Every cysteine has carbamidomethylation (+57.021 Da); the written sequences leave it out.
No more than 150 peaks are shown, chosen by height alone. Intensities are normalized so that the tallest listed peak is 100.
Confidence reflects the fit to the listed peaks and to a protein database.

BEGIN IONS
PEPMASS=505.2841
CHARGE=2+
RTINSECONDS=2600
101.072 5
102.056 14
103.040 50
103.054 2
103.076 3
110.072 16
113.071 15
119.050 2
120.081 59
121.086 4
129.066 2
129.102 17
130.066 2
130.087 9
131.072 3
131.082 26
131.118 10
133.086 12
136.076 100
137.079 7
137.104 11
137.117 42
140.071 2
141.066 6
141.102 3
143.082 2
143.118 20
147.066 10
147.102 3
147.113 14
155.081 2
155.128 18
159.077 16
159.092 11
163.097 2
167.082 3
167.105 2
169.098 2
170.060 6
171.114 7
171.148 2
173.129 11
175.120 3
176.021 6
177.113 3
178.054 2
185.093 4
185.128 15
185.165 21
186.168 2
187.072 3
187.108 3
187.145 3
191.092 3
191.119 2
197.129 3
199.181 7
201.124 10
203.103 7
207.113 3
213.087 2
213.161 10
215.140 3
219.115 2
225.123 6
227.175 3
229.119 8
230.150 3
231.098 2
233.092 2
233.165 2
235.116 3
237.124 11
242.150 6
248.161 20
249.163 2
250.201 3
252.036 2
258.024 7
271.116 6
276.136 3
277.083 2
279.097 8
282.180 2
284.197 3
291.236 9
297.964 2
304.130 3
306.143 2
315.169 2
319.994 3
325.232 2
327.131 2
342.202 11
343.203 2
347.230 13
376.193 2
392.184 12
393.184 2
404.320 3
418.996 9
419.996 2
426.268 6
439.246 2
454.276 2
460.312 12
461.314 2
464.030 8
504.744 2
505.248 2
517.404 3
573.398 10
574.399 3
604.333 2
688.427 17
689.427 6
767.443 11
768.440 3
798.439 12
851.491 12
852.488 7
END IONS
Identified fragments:
147.11: y1+
248.16: y2+
347.23: y3+
460.31: y4+
573.40: y5+
688.43: y6+
851.49: y7+
159.08: b2+
129.10: y1-H2O+
130.09: y1-NH3+
230.15: y2-H2O+
141.07: b2-H2O+
304.13: b3-H2O+
131.08: a2+
342.20: internal DIL
392.18: internal YDI
136.08: immonium Y
137.08: immonium Y iso1
249.16: y2+ iso1
343.20: internal DIL iso1
393.18: internal YDI iso1
461.31: y4+ iso1
574.40: y5+ iso1
689.43: y6+ iso1
852.49: y7+ iso1
Proposed peptides:
* GTYDILVTK (99%)
Modified residues: none | Chemical formula: C46H76N10O15 | Error: +4.4 ppm | Backbone bonds with an ion: 7 of 8 | Observed mass: 1008.554 Da | Order not shown by the fragments: G1-T2

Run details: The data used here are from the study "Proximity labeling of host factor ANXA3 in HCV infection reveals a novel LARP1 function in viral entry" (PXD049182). SILAC-labeled Huh7.5 cells, biotin labeling, streptavidin pull-down of mixed light/heavy lysates, SDS-PAGE and in-gel trypsin digestion; nanoAcquity C18 60 min gradient, Q Exactive DDA top15 HCD. Recorded for this sample: organism: Homo sapiens; hepatitis C virus; strain: Huh7.5; material: cell lysate streptavidin pull-down; extract: biotinylated proteins, streptavidin enrichment, in-gel trypsin digest. The proteins were cleaved with trypsin. Instrument used: Q Exactive. Fragmentation used: HCD.